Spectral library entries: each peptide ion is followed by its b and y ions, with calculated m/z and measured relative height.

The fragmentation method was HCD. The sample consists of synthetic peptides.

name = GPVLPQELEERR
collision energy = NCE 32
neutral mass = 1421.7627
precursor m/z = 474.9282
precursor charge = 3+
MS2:
(155.081; 0.240) (b(2))
(175.119; 0.070) (y(1))
(254.150; 0.160) (b(3))
(331.220; 0.030) (y(2))
(351.698; 0.020) (y(5)++)
(367.234; 0.020) (b(4))
(416.220; 0.010) (y(6)++)
(460.263; 0.020) (y(3))
(480.249; 0.030) (y(7)++)
(528.775; 1.000) (y(8)++)
(585.317; 0.390) (y(9)++)
(634.852; 0.320) (y(10)++)
(702.389; 0.010) (y(5))

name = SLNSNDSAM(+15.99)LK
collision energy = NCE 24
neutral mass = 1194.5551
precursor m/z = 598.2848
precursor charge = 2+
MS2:
(147.113; 0.090) (y(1))
(201.123; 0.570) (b(2))
(260.197; 0.100) (y(2))
(315.166; 0.160) (b(3))
(402.198; 0.090) (b(4))
(407.232; 0.090) (y(3))
(441.205; 0.040) (y(8)++)
(478.269; 0.090) (y(4))
(498.227; 0.720) (y(9)++)
(516.241; 0.020) (b(5))
(554.769; 0.070) (y(10)++)
(565.301; 0.200) (y(5))
(631.268; 0.040) (b(6))
(680.328; 0.280) (y(6))
(794.371; 0.370) (y(7))
(881.403; 0.600) (y(8))
(936.373; 0.020) (b(9))
(995.446; 1.000) (y(9))
(1049.457; 0.020) (b(10))

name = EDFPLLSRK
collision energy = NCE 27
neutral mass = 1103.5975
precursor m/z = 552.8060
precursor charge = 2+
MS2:
(147.113; 0.026) (y(1))
(245.077; 0.434) (b(2))
(357.237; 0.605) (y(6)++)
(390.246; 0.158) (y(3))
(392.145; 0.105) (b(3))
(430.771; 0.776) (y(7)++)
(488.285; 0.066) (y(8)++)
(489.198; 0.026) (b(4))
(503.330; 0.197) (y(4))
(602.282; 0.013) (b(5))
(616.414; 0.158) (y(5))
(713.467; 1.000) (y(6))
(860.535; 0.092) (y(7))
(958.499; 0.026) (b(8))
(975.562; 0.013) (y(8))

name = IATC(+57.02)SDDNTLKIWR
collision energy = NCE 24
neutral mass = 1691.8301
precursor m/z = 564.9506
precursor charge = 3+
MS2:
(175.119; 0.020) (y(1))
(185.128; 0.220) (b(2))
(286.176; 0.040) (b(3))
(361.198; 0.020) (y(2))
(465.780; 0.040) (y(7)++)
(474.282; 0.030) (y(3))
(523.293; 0.030) (y(8)++)
(580.807; 0.040) (y(9)++)
(602.377; 0.030) (y(4))
(624.323; 0.310) (y(10)++)
(704.338; 0.330) (y(11)++)
(754.862; 1.000) (y(12)++)
(790.380; 0.450) (y(13)++)
(930.552; 0.020) (y(7))

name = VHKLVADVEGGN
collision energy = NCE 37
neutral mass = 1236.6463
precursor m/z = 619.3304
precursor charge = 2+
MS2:
(133.061; 1.000) (y(1))
(190.082; 0.290) (y(2))
(237.135; 0.510) (b(2))
(247.104; 0.230) (y(3))
(365.230; 0.140) (b(3))
(376.146; 0.080) (y(4))
(382.227; 0.190) (b(7)++)
(431.761; 0.040) (b(8)++)
(475.215; 0.020) (y(5))
(478.314; 0.290) (b(4))
(577.382; 0.130) (b(5))
(648.419; 0.090) (b(6))
(763.446; 0.150) (b(7))
(862.515; 0.060) (b(8))
(991.557; 0.030) (b(9))
(1001.526; 0.020) (y(10))
(1105.600; 0.010) (b(11))

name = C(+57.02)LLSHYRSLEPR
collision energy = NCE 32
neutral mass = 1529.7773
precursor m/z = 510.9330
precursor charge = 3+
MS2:
(175.119; 0.060) (y(1))
(272.172; 0.530) (y(2))
(274.122; 0.160) (b(2))
(387.206; 0.040) (b(3))
(460.751; 0.060) (y(7)++)
(509.250; 0.020) (b(8)++)
(529.281; 0.110) (y(8)++)
(572.797; 0.480) (y(9)++)
(601.330; 0.030) (y(5))
(629.339; 1.000) (y(10)++)
(678.840; 0.010) (b(11)++)
(685.881; 0.190) (y(11)++)

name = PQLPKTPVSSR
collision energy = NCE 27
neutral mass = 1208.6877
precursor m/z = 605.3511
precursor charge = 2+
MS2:
(226.119; 0.611) (b(2))
(339.203; 0.500) (b(3))
(436.255; 0.056) (b(4))
(492.795; 0.167) (y(9)++)
(545.304; 0.111) (y(5))
(556.825; 0.056) (y(10)++)
(646.352; 0.056) (y(6))
(871.500; 1.000) (y(8))
(984.584; 0.222) (y(9))

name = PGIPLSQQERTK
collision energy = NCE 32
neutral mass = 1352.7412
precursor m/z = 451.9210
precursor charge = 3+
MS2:
(147.113; 0.030) (y(1))
(155.081; 0.590) (b(2))
(248.160; 0.020) (y(2))
(268.166; 0.190) (b(3))
(365.218; 0.190) (b(4))
(404.262; 0.070) (y(3))
(438.730; 0.130) (y(7)++)
(478.302; 0.070) (b(5))
(495.272; 0.090) (y(8)++)
(533.304; 0.140) (y(4))
(543.799; 1.000) (y(9)++)
(565.334; 0.020) (b(6))
(600.341; 0.030) (y(10)++)
(628.852; 0.070) (y(11)++)
(661.363; 0.240) (y(5))
(789.421; 0.090) (y(6))
(876.453; 0.400) (y(7))
(989.537; 0.100) (y(8))
(1086.590; 0.070) (y(9))

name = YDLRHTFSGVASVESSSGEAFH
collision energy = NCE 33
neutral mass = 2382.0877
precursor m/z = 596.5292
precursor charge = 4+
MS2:
(156.077; 1.000) (y(1))
(229.119; 0.040) (b(5)+++)
(279.098; 0.020) (b(2))
(303.145; 0.150) (y(2))
(324.143; 0.020) (y(6)++)
(374.182; 0.130) (y(3))
(393.698; 0.020) (b(6)++)
(467.233; 0.040) (b(7)++)
(503.225; 0.050) (y(4))
(510.749; 0.040) (b(8)++)
(539.259; 0.300) (b(9)++)
(548.283; 0.020) (b(4))
(560.246; 0.190) (y(5))
(588.793; 0.370) (b(10)++)
(624.312; 0.370) (b(11)++)
(647.278; 0.210) (y(6))
(667.828; 0.280) (b(12)++)
(685.342; 0.030) (b(5))
(734.310; 0.090) (y(7))
(781.884; 0.040) (b(14)++)
(821.342; 0.110) (y(8))
(933.458; 0.030) (b(7))
(950.385; 0.030) (y(9))
(1077.511; 0.050) (b(9))
(1176.580; 0.020) (b(10))
(1247.617; 0.010) (b(11))
(1334.649; 0.010) (b(12))

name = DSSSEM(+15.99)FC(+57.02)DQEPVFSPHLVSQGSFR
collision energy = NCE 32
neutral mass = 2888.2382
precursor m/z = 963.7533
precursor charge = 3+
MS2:
(175.119; 0.080) (y(1))
(203.066; 0.080) (b(2))
(290.098; 0.030) (b(3))
(322.187; 0.040) (y(2))
(377.130; 0.020) (b(4))
(409.219; 0.040) (y(3))
(466.241; 0.120) (y(4))
(506.173; 0.090) (b(5))
(515.775; 0.250) (y(9)++)
(564.301; 0.310) (y(10)++)
(594.299; 0.080) (y(5))
(607.817; 0.160) (y(11)++)
(653.208; 0.090) (b(6))
(681.331; 0.680) (y(6))
(730.886; 0.060) (y(13)++)
(779.412; 1.000) (y(14)++)
(780.400; 0.690) (y(7))
(800.277; 0.060) (b(7))
(843.934; 0.090) (y(15)++)
(893.484; 0.390) (y(8))
(907.963; 0.080) (y(16)++)
(965.476; 0.190) (y(17)++)
(1030.543; 0.130) (y(9))
(1045.492; 0.260) (y(18)++)
(1119.026; 0.230) (y(19)++)
(1127.596; 0.800) (y(10))
(1192.544; 0.050) (y(20)++)
(1214.628; 0.430) (y(11))
(1300.581; 0.020) (y(22)++)
(1361.696; 0.250) (y(12))
(1460.765; 0.040) (y(13))
(1557.817; 0.360) (y(14))
(1686.860; 0.040) (y(15))

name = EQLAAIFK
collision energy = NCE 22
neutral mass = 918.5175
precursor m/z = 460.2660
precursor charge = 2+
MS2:
(147.113; 0.130) (y(1))
(258.108; 0.180) (b(2))
(294.181; 0.460) (y(2))
(331.715; 0.150) (y(6)++)
(371.193; 0.030) (b(3))
(395.745; 0.030) (y(7)++)
(407.265; 0.430) (y(3))
(478.302; 0.750) (y(4))
(549.340; 1.000) (y(5))
(626.351; 0.010) (b(6))
(662.424; 0.980) (y(6))
(790.482; 0.010) (y(7))

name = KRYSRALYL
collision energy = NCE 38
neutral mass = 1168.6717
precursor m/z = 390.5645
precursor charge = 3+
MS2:
(132.102; 0.510) (y(1))
(285.203; 0.050) (b(2))
(295.165; 0.060) (y(2))
(346.204; 1.000) (b(5)++)
(381.722; 0.570) (b(6)++)
(408.249; 0.010) (y(3))
(438.264; 0.310) (b(7)++)
(448.267; 0.010) (b(3))
(519.796; 0.040) (b(8)++)
(521.296; 0.020) (y(8)++)
(535.299; 0.070) (b(4))
(762.437; 0.040) (b(6))
(875.521; 0.060) (b(7))